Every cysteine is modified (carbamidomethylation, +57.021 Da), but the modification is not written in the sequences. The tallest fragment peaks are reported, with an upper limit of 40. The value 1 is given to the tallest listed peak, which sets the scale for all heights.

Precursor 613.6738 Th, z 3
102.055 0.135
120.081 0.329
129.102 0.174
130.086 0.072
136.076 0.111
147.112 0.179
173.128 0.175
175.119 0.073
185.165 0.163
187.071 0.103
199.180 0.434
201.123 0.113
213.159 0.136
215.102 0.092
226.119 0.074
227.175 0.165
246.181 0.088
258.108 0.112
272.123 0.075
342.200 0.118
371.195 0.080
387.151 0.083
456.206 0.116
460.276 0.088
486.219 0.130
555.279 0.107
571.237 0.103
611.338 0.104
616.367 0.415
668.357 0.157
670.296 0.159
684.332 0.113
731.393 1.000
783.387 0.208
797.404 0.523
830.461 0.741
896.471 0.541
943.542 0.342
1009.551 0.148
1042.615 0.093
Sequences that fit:
1. LIDPTAGEVLVDGVDVVK (confidence 0.99)
Modifications: none
Precursor mass error: -2.2 ppm
Share of listed intensity explained: 82%
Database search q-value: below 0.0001
Peak assignments: 102.06 -> immonium E, 129.10 -> y1-H2O, 130.09 -> y1-NH3, 147.11 -> y1, 173.13 -> y3^2+, 185.17 -> internal VL-CO, 187.07 -> internal GE, 199.18 -> a2, 213.16 -> internal VL, 215.10 -> internal VD, 227.18 -> b2, 246.18 -> y2, 258.11 -> internal AGE, 272.12 -> internal VDG, 342.20 -> b3, 387.15 -> internal DGVD, 456.21 -> internal PTAGE, 460.28 -> y4, 555.28 -> internal PTAGEV, 611.34 -> b6, 616.37 -> y6, 668.36 -> b7, 731.39 -> y7, 797.40 -> b8, 830.46 -> y8, 896.47 -> b9, 943.54 -> y9, 1009.55 -> b10, 1042.62 -> y10

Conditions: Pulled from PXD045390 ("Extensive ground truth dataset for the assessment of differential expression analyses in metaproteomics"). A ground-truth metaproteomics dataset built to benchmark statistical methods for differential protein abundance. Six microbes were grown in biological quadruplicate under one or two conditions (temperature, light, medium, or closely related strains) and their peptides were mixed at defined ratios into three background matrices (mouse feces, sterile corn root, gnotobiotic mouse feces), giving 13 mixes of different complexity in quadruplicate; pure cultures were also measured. Protease for the digest: trypsin. How were the spectra acquired? On Orbitrap Exploris 480, using HCD.